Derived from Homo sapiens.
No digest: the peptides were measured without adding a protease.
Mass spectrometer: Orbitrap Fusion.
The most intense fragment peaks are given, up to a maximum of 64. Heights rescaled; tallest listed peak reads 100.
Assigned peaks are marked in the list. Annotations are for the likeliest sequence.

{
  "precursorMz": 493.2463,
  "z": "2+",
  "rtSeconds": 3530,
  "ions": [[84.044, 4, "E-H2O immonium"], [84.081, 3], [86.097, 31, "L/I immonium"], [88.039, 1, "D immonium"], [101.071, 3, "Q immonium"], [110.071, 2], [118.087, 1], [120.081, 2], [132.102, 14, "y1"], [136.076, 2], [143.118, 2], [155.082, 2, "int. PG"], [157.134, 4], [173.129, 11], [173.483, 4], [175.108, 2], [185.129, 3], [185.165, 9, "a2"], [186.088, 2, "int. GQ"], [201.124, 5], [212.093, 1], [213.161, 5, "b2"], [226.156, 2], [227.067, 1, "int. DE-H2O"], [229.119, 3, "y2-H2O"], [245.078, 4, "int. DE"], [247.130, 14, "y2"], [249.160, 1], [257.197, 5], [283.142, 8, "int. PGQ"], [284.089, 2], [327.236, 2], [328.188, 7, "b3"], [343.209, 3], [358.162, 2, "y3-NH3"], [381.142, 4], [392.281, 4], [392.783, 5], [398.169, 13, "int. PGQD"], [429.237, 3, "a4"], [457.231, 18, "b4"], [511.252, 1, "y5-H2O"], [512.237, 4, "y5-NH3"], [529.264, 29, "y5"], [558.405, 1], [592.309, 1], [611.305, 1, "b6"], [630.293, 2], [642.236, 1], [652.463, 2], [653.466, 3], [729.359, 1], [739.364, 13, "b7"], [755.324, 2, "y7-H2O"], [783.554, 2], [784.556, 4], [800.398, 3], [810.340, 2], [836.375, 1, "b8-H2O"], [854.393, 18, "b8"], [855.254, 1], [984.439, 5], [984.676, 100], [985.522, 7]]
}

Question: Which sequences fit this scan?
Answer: VLDEPGQDL
Probability: 0.99

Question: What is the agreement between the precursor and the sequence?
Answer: The m/z should be 493.2455 in theory, so the error is +1.7 ppm.

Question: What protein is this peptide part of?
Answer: Zinc finger MYM-type protein 3 (ZMYM3, Q14202), residues 988 to 996.